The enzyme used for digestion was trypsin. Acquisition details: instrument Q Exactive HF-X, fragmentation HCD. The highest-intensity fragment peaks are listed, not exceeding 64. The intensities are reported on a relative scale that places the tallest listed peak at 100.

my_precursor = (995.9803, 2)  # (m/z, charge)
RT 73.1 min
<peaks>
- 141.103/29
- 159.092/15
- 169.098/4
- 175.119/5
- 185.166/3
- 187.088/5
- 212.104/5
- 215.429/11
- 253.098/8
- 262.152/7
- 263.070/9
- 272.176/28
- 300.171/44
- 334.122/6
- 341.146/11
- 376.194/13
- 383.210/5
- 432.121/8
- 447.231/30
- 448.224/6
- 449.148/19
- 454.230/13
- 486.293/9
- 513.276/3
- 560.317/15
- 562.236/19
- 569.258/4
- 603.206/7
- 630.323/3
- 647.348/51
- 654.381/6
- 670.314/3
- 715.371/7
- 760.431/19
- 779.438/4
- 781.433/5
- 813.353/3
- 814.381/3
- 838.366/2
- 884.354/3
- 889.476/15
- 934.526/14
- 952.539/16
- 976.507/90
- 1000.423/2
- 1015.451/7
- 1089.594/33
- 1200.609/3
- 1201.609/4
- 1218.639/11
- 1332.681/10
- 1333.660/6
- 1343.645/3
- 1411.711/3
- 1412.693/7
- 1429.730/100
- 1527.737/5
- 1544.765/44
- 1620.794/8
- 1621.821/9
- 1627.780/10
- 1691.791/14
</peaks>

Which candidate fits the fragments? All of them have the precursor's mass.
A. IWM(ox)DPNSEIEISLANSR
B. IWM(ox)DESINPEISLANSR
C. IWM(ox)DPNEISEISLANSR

It is C, IWM(ox)DPNEISEISLANSR. Matched fragment ions of the b and y series: 16 for A, 14 for B and 19 for C.

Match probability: 0.99
Identified fragments: imm W at 159.092; y1 at 175.119; internal-PN at 212.104; y2 at 262.152; internal-M(ox)D at 263.070; a2 at 272.176; b2 at 300.171; internal-WM(ox) at 334.122; internal-PNE at 341.146; y3 at 376.194; b3-CH4SO at 383.210; y4 at 447.231; internal-WM(ox)D at 449.148; internal-PNEI at 454.230; y5 at 560.317; b4 at 562.236; y6-NH3 at 630.323; y6 at 647.348; y13²⁺ at 715.371; y7 at 760.431; b7-H2O at 884.354; y8 at 889.476; y9 at 976.507; b8 at 1015.451; y10 at 1089.594; y11-H2O at 1200.609; y11-NH3 at 1201.609; y11 at 1218.639; y12 at 1332.681; y13-H2O at 1411.711; y13-NH3 at 1412.693; y13 at 1429.730; y14-NH3 at 1527.737; y14 at 1544.765; y15 at 1691.791